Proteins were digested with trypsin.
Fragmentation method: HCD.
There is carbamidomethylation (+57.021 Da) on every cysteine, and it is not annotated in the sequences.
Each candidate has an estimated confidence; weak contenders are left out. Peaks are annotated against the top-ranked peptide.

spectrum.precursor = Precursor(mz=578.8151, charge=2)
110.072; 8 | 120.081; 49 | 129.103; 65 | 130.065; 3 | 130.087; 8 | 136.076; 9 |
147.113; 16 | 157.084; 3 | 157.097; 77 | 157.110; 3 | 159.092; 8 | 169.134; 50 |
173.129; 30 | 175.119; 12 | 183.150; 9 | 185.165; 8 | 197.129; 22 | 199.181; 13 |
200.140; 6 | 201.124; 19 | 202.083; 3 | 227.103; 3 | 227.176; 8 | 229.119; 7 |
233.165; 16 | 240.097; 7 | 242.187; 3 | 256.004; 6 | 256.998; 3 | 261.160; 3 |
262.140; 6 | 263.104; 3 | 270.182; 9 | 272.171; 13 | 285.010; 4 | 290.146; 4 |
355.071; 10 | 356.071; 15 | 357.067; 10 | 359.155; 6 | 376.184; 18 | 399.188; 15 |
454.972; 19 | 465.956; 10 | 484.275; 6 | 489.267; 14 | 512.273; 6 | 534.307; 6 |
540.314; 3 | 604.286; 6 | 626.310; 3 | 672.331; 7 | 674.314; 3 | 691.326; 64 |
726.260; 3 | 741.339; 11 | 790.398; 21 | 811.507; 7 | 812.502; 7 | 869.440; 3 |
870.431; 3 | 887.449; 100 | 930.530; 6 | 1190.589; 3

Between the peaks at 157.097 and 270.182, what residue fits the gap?
The match is leucine or isoleucine (L/I): gap 113.085, residue mass 113.084.

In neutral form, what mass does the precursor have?
Subtract 1.00728 from the m/z and multiply the result by 2: 1155.616 Da.

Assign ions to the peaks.
147.113 is y1 +K | 262.140 is y2 +D | 376.184 is y3 +N | 489.267 is y4 +I | 691.326 is y6 +SD | 790.398 is y7 +V | 887.449 is y8 +P | 157.097 is b1 +[Carbamyl]-L | 270.182 is b2 +I | 130.087 is y1-NH3 | 359.155 is y3-NH3 | 869.440 is y8-H2O | 129.103 is a1 | 242.187 is a2 | 169.134 is int(PV-CO) | 197.129 is int(PV) | 201.124 is int(DI-CO) | 229.119 is int(DI) | 399.188 is int(PVSD) | 512.273 is int(PVSDI)

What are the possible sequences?
[Carbamyl]-LIPVSDINDK
Chance of being right: 0.99

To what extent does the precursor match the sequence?
Calc. m/z 578.8141, error +1.8 ppm.

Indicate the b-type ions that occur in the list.
b1 and b2.

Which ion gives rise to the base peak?
Peak m/z 887.449 -> y8: the last 8 residues (PVSDINDK), charge 1+.

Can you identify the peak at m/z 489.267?
The ion y4 gives the peak at m/z 489.267; it corresponds to the last 4 residues (INDK), charge 1+.